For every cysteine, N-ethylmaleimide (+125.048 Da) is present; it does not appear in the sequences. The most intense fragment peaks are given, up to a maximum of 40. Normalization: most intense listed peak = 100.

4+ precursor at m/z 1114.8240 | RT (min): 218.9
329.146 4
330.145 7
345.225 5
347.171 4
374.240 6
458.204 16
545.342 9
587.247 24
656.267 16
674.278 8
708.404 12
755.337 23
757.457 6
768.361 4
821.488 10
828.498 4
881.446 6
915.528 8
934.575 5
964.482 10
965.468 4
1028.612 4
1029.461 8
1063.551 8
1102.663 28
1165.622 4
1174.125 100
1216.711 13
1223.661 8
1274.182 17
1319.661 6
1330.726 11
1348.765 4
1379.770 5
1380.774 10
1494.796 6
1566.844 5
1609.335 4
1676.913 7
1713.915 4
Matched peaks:
  1174.125 y22++
  587.247 b5
  755.337 b7-H2O
  1274.182 y24++
  656.267 b6-H2O
  458.204 b4
  1330.726 y25++
  1029.461 b9
  1223.661 y23++
  915.528 y9
  674.278 b6
  330.145 b3
  374.240 y3
  757.457 y7
  768.361 int(PITECV)
  1165.622 y22-NH3++
  347.171 int(FAQ)
  1609.335 y29++
  329.146 int(AQE)
  1028.612 y10
  828.498 y8
Likeliest peptide: [Gln->pyro-Glu]-QFAQESVQQPITECVLTVPGYFGQAEREALLSAAQLANLK
Chance of being right: 0.90
Competing matches: nothing close
Mods: cyclisation to pyroglutamate on the N-terminus
Molecular formula: C199H311N51O63S
Explained intensity: 65%
Bonds covered: 15 of 39
Measured neutral mass: 4455.267 Da

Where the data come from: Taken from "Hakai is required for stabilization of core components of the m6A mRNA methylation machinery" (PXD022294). The origin of the sample is Drosophila melanogaster. Recorded for this sample: strain: S2R+; material: cells; genotype: control knockdown (lacZ dsRNA). The proteins had been digested by trypsin. Mass spectrometer Q Exactive Plus, fragmentation HCD.